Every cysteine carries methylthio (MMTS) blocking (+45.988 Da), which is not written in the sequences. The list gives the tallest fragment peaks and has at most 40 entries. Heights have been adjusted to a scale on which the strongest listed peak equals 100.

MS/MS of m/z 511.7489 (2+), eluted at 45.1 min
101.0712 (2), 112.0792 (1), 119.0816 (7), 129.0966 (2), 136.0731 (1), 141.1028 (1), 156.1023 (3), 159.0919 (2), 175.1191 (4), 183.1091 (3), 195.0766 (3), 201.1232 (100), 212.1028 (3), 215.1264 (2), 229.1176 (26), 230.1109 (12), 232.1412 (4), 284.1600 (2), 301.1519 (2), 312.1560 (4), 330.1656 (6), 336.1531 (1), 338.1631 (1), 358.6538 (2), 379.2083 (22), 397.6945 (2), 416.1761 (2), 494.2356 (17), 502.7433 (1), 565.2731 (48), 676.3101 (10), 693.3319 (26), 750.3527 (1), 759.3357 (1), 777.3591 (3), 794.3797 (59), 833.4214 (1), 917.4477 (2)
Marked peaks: 175.1191: y(1) | 232.1412: y(2) | 379.2083: y(3) | 494.2356: y(4) | 565.2731: y(5) | 693.3319: y(6) | 794.3797: y(7) | 397.6945: y(7)^2 | 229.1176: b(2) | 330.1656: b(3) | 676.3101: y(6)-17 | 338.1631: y(6)-18^2 | 777.3591: y(7)-17 | 312.1560: b(3)-18 | 201.1232: a(2) | 502.7433: prec-18^2 | 301.1519: int(TQA) | 416.1761: int(TQAD) | 101.0712: imm Q
Best candidate: DITQADFGR, 99%
Mods: none
Calculated mass: 1021.4829 Da
Mass error: +0.4 ppm
Explained intensity: 87%
Cleavages seen: 7 of 8
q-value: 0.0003
Protein: Adenosylhomocysteinase (POCTA_138.1.T0090144, A0A8S1SFF9)
Protein positions: 10-18
Precursor neutral mass: 1021.483 Da

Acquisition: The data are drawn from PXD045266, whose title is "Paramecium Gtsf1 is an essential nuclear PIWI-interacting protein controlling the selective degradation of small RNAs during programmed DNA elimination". Species: Paramecium triaurelia. The study asks how germline-specific scnRNAs are selected during programmed DNA elimination in Paramecium and identifies Gtsf1 as a Ptiwi09 partner. For the proteomics, 3xFLAG-Ptiwi09-expressing cells and non-transformed control cells near the onset of autogamy were used for anti-FLAG immunoprecipitation. Co-purified proteins were compared by label-free MS: four Ptiwi09 IP replicates against two control IP replicates. The sample: strain: 51; material: whole cells; time: about 1.5 h before onset of autogamy; extract: anti-FLAG immunoprecipitation. Protein cleavage by trypsin. MS/MS acquired on LTQ Orbitrap Elite.